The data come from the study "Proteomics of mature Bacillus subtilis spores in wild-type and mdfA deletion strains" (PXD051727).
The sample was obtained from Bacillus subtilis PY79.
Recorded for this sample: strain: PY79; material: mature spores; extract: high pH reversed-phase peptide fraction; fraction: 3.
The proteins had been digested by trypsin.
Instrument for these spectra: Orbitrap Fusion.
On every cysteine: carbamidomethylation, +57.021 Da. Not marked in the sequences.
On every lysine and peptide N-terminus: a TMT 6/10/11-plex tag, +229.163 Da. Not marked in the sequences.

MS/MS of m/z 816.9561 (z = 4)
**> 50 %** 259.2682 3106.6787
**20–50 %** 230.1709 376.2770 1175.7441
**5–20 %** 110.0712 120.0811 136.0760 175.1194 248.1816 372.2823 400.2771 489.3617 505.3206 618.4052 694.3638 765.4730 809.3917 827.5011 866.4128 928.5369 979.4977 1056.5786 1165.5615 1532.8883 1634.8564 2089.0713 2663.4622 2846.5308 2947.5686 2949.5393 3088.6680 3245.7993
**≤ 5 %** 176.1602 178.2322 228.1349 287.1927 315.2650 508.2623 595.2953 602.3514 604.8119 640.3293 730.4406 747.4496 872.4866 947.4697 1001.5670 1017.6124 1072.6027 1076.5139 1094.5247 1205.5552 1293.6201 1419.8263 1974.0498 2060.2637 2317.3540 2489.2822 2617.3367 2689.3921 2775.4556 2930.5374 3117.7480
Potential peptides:
1. GLW(ox)SEEEEAKVIEDAKEEIK | 90%
Modified residues: oxidation on W3; Elemental formula: C134[13C]16H242N28[15N]4O47; Precursor error: +0.1 ppm; Share of listed intensity explained: 25%; Protein match: Pyruvate dehydrogenase E1 component subunit alpha (pdhA, P21881); Protein positions: 310-329; Observed mass: 3263.795 Da; Stretches of unproven order: S4-E6, A9-V11, E13-D14, A15-K16
Peak labels:
- intact tag, 230.17
- b1+, 287.19
- a2+, 372.28
- y1+, 376.28
- b2+, 400.28
- y2+, 489.36
- b3+, 602.35
- y3+, 618.41
- y13+++, 730.44
- y4+, 747.45
- b6+, 947.47
- b7+, 1076.51
- y6+, 1175.74
- b8+, 1205.56
- y8+, 1419.83
- y9+, 1532.89
- y12+, 2060.26
- y17+, 2663.46